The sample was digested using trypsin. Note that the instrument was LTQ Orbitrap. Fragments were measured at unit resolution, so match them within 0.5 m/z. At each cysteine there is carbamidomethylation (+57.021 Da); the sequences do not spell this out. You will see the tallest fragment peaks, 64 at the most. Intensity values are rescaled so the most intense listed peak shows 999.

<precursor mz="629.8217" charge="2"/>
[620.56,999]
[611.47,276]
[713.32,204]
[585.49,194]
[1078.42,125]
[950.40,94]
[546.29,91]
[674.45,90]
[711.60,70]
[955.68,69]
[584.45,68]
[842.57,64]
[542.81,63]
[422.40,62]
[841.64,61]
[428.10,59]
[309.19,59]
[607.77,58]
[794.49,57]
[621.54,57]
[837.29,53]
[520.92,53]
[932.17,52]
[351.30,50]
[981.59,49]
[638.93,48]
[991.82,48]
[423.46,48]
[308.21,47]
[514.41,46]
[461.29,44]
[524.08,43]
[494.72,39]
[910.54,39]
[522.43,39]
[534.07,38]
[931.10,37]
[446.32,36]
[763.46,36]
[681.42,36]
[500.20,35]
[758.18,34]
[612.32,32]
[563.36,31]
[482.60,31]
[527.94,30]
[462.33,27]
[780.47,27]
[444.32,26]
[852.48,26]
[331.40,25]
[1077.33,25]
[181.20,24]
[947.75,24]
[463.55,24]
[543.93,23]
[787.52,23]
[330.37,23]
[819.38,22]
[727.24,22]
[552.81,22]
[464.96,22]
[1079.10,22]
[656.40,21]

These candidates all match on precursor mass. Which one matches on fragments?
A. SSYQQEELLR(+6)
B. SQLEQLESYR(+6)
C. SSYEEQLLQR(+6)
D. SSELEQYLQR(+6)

Best fit: D

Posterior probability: 99%
Matched peaks:
y1 181.20
y2 309.19
y3 422.40
b5 546.29
y4 585.49
p-H2O++ 620.56
b6-H2O 656.40
b6 674.45
y5 713.32
b7-H2O 819.38
b7 837.29
y6 842.57
b8 950.40
y7 955.68
b9 1078.42